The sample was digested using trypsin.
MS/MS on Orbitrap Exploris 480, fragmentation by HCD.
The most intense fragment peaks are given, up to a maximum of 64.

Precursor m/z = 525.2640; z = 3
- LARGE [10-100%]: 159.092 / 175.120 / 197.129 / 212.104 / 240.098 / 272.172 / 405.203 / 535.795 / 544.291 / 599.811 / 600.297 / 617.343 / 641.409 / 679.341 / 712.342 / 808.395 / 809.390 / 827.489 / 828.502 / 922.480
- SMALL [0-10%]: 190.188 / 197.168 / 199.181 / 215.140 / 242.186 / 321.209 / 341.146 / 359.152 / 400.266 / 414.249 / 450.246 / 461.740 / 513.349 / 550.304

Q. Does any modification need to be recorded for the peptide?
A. Nope.

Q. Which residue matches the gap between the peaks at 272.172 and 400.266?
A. The residue mass of lysine (K) is 128.095, which matches the gap of 128.094.

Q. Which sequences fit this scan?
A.
- EQTQEMWGALKPR | firm, 99%

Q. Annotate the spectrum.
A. y1+ = 175.120, y2+ = 272.172, y3+ = 400.266, y4+ = 513.349, y6+ = 641.409, y6++ = 321.209, y7+ = 827.489, y7++ = 414.249, y9++ = 544.291, b3+ = 359.152, y10-NH3++ = 599.811, b2-H2O+ = 240.098, b3-H2O+ = 341.146, int(LK) = 242.186, Imm-W = 159.092

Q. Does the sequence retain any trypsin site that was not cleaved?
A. It has none.

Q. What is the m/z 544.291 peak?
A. At m/z 544.291: y9++, corresponding to the last 9 residues (EMWGALKPR), charge 2+.